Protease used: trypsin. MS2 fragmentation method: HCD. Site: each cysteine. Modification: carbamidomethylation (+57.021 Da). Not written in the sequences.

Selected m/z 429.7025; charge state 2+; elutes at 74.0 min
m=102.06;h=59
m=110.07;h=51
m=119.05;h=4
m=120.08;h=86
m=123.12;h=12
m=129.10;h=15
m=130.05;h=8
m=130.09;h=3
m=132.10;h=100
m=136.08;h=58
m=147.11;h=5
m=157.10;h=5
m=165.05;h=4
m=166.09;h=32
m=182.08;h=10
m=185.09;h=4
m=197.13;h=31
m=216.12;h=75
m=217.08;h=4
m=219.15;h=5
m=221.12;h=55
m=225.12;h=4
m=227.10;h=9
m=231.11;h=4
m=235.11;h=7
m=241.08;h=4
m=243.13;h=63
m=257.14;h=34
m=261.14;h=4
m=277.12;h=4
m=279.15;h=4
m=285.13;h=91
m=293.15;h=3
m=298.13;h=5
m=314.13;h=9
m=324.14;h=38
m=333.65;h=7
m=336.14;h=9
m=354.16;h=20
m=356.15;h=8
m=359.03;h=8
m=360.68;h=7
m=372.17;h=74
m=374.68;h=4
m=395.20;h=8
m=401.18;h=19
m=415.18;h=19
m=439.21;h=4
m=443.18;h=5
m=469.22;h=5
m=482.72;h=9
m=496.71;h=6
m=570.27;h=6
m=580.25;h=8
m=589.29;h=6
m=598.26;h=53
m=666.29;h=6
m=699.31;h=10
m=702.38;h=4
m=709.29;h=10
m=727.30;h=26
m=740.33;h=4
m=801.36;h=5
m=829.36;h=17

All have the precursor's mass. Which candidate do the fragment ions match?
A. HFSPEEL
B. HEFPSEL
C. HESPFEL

Selected: A, HFSPEEL.

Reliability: highly likely
Fragment matches: 132.10 = y1, 261.14 = y2, 285.13 = b2, 372.17 = b3, 469.22 = b4, 235.11 = b4^2, 598.26 = b5, 727.30 = b6, 243.13 = y2-H2O, 354.16 = b3-H2O, 580.25 = b5-H2O, 709.29 = b6-H2O, 257.14 = a2, 570.27 = a5, 699.31 = a6, 157.10 = int SP-CO, 185.09 = int SP, 227.10 = int PE, 314.13 = int SPE, 356.15 = int PEE, 443.18 = int SPEE, 102.06 = E immonium, 110.07 = H immonium, 120.08 = F immonium